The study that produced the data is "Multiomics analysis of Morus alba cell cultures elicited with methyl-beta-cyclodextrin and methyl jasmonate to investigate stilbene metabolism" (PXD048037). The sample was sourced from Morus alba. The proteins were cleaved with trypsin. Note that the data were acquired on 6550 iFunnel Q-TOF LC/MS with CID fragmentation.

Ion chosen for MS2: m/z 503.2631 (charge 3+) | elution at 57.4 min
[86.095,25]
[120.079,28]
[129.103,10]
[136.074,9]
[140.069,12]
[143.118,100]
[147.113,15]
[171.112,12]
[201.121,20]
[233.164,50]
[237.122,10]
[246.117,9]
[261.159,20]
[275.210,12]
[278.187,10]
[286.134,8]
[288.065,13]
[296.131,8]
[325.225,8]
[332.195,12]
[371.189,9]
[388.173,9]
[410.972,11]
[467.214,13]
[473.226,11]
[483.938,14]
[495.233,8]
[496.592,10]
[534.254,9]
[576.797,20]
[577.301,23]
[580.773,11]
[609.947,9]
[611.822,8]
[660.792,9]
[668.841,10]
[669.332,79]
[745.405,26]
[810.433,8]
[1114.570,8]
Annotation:
ion	m/z
y1 +K	147.113
y2 +K	275.210
y10++	611.822
y11++ +D	669.332
b2 +GI	171.112
y1-H2O	129.103
y5-NH3++	332.195
a2	143.118
L/I immonium	86.095
Y immonium	136.074
Ranked matches:
1. GIDADNLEELYKK [probable, 90%]
Calculated mass: 1506.7566 Da; Precursor mass error: +7.2 ppm; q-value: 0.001; Protein match: 60S ribosomal protein L5 (L484_020380, W9RF78); Protein positions: 234-246; Measured neutral mass: 1506.767 Da; Residues whose order the peaks leave open: G1-I2, A4-Y11